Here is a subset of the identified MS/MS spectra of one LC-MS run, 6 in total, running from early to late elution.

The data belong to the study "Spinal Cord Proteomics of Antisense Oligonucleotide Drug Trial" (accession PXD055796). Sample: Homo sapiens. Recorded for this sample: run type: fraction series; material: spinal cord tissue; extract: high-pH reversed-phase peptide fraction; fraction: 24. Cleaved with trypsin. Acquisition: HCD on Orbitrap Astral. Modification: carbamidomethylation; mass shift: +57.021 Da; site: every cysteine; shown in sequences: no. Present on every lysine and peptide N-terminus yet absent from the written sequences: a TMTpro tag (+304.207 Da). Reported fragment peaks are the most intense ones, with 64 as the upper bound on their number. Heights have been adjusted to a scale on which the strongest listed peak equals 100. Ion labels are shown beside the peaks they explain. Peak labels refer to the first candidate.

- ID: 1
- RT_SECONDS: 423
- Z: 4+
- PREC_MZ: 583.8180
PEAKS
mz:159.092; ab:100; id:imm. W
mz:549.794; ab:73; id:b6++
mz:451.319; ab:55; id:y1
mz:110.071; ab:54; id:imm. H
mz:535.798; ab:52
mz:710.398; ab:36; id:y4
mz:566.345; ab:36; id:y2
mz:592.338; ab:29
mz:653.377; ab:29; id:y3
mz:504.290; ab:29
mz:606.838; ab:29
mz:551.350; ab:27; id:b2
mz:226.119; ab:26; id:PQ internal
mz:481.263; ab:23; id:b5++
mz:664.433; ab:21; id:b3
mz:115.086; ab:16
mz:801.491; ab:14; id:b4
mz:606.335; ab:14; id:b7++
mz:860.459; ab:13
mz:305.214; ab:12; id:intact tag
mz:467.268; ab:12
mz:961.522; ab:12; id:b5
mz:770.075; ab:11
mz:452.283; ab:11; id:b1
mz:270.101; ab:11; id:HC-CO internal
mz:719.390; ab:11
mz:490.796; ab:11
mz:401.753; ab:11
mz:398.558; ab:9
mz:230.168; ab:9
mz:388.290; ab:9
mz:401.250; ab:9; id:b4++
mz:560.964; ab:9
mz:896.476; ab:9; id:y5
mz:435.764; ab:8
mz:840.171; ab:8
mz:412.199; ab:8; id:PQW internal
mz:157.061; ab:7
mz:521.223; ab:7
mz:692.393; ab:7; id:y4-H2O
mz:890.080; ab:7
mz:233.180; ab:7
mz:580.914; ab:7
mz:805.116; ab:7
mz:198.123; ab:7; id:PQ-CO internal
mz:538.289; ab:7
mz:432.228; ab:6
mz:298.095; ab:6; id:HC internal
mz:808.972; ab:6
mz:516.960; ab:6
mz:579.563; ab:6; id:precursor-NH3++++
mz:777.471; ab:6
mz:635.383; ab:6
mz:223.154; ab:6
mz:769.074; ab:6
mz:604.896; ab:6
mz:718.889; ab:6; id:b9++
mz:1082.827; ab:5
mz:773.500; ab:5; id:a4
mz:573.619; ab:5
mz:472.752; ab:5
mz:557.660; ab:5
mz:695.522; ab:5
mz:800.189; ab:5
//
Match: FVIHCHIPQWGSDK (0.99)

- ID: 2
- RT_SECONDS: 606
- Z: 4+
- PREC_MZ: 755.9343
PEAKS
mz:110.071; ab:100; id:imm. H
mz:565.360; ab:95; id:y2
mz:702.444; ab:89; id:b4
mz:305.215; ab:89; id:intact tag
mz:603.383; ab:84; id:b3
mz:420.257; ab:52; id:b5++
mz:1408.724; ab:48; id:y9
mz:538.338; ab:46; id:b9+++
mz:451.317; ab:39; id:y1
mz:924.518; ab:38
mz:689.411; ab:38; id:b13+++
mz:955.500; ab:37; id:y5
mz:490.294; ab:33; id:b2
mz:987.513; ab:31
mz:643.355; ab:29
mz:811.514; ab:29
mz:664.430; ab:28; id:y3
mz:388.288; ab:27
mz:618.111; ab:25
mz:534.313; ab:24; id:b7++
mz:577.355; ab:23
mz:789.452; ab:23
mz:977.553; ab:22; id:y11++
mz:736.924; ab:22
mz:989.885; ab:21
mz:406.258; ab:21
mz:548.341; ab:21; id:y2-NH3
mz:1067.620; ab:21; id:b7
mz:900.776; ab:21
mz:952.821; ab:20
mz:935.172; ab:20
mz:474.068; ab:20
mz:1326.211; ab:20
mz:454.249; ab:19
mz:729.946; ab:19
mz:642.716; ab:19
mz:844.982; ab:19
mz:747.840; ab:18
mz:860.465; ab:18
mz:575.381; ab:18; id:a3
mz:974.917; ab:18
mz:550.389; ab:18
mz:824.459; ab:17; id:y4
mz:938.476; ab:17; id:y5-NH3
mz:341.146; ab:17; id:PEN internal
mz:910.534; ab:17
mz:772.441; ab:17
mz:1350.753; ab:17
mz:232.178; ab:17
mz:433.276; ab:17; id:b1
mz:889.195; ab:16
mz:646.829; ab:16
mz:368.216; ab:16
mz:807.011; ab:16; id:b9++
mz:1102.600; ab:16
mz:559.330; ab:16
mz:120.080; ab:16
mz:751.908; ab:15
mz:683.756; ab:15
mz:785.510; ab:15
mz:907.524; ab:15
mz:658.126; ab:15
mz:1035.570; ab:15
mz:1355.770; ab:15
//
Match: QGIVHLDLKPENIMCVNK (0.99)

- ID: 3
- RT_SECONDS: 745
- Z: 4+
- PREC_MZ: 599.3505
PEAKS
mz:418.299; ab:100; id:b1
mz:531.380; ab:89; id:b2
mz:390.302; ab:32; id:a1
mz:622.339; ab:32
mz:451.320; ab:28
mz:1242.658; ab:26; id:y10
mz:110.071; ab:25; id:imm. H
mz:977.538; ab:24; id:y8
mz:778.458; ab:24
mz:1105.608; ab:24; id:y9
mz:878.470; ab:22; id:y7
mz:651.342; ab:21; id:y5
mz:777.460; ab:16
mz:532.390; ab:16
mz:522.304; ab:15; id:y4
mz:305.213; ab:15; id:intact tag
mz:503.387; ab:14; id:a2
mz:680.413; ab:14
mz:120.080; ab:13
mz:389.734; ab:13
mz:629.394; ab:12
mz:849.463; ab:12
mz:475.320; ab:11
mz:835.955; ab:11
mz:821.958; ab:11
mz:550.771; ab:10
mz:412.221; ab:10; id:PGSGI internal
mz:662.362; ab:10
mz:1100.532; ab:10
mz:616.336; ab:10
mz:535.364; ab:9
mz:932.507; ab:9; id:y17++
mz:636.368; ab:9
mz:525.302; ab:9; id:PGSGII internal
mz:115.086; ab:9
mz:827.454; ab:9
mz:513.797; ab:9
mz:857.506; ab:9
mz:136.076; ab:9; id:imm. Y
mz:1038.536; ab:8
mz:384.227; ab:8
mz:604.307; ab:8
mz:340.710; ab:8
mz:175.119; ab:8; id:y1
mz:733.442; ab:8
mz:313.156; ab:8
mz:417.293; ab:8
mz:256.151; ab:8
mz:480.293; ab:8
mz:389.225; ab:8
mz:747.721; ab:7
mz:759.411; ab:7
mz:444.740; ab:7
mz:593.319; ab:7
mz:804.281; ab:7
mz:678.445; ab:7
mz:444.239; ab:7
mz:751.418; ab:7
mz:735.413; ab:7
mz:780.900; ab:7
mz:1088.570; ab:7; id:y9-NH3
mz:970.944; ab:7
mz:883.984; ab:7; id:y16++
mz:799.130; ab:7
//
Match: IIPPGSGIIHQVNLEYLAR (0.99)

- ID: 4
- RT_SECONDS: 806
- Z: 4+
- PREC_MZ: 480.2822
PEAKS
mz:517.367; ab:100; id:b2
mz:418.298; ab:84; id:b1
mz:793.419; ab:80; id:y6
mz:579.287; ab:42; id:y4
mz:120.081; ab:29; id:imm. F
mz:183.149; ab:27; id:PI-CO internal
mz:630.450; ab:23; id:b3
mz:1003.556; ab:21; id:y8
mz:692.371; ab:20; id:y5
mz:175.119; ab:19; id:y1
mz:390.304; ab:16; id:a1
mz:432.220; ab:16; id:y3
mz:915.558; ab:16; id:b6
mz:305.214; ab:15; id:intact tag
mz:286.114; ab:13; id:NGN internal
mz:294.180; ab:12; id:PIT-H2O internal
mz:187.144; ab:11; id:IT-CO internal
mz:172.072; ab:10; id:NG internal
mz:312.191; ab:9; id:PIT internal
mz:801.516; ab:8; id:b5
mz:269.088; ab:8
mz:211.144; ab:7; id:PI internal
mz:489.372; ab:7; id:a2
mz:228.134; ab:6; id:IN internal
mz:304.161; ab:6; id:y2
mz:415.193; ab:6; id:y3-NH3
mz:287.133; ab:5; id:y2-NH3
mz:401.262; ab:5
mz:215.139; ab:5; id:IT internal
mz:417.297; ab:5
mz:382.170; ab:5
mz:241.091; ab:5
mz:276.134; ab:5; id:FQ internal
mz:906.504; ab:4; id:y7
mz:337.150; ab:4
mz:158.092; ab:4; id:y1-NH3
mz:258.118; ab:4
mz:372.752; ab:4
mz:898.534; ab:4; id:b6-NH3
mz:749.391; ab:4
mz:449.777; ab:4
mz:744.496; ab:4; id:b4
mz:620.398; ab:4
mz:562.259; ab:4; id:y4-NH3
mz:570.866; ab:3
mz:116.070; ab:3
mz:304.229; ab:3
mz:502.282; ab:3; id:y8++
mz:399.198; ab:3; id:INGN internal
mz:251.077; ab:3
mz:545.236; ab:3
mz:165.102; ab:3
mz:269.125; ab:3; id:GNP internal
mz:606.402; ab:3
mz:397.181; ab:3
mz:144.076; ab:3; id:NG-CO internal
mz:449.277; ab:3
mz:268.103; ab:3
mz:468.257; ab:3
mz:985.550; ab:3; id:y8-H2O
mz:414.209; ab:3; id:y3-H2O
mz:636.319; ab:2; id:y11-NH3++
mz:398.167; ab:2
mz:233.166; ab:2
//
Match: LVINGNPITIFQER (0.99)

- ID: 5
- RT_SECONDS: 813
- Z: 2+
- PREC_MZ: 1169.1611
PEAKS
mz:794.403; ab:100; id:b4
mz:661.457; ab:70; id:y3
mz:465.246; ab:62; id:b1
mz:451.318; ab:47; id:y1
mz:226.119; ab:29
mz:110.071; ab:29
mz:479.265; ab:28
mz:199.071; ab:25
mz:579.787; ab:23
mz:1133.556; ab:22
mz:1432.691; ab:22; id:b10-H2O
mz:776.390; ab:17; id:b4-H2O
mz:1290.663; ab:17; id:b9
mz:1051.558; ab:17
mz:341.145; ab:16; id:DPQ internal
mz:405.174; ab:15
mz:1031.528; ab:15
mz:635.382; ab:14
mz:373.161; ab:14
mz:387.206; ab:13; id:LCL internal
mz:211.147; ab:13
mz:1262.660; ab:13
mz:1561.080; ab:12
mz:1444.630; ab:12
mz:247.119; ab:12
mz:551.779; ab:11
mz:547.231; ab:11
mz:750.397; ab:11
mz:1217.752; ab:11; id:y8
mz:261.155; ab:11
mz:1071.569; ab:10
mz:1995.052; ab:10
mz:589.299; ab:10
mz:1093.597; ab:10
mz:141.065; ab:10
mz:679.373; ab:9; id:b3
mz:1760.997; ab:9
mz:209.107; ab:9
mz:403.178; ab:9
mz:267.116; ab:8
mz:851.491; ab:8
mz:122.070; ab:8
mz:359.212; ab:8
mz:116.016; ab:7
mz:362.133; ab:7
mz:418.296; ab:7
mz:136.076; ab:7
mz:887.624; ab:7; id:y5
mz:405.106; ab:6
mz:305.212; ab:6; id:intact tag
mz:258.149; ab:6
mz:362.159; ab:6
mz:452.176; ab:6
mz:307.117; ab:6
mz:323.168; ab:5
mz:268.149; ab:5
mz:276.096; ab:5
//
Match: CITDPQTGLCLLPLK (0.99)

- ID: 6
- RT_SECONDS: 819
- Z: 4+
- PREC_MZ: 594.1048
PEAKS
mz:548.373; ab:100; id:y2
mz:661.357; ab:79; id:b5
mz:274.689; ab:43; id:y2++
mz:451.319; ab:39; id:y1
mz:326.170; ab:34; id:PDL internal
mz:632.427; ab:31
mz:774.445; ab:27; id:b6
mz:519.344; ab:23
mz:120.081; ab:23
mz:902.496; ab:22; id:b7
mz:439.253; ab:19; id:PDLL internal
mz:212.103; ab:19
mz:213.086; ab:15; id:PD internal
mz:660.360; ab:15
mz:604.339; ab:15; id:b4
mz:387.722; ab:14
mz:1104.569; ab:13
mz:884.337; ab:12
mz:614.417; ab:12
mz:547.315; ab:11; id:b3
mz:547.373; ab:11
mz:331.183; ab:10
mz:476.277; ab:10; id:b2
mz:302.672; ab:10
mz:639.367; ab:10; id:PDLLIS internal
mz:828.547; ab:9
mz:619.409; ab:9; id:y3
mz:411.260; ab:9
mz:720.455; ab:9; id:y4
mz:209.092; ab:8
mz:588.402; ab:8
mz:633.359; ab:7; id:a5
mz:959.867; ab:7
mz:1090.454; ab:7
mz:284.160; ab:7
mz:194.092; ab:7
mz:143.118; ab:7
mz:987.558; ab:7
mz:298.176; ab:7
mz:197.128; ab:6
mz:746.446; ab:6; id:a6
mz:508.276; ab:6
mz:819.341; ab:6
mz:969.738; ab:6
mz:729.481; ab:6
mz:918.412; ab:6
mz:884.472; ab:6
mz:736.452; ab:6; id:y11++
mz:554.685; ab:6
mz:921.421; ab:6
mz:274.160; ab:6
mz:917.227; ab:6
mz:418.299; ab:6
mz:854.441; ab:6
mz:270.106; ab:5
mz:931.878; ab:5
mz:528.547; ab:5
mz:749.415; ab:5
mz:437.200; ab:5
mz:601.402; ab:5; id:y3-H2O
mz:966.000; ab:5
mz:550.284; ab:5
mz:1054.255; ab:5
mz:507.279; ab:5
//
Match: GNAGGIQPDLLISLTAPK (0.99)